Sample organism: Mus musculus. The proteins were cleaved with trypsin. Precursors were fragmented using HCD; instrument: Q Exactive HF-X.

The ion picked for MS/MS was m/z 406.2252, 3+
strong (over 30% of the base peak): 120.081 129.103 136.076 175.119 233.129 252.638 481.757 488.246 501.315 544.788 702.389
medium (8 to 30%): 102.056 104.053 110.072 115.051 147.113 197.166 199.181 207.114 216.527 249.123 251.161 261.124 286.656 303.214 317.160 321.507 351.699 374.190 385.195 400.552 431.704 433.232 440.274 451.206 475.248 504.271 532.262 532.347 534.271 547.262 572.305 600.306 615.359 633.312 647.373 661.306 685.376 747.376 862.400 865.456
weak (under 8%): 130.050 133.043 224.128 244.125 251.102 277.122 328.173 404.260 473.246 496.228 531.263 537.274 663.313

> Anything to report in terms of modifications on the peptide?
Yes. Modification(s): carbamidomethylation on C6.

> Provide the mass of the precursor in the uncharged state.
Taking the proton mass 1.00728 off the m/z and then multiplying by 3 gives 1215.654 Da.

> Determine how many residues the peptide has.
9 residues.

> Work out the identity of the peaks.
{"120.081": "imm(F)", "175.119": "y1", "488.246": "y7^2", "544.788": "y8^2", "862.400": "y6", "374.190": "y5^2", "400.552": "prec-NH3^3", "431.704": "y6^2", "440.274": "y3", "303.214": "y2", "110.072": "imm(H)", "747.376": "y5", "600.306": "y4", "133.043": "imm(C(cam))"}

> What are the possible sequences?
{"KLIDFC(cam)HKR": 0.99}
Likely interfering peptide: GGNRFEPYSNPTKR, charge 4, m/z 406.46; its peaks: b2 115.051, b4 385.195, y3 404.260, y4 501.315, b5 532.262, y5 615.359, b6 661.306, y6 702.389, y7 865.456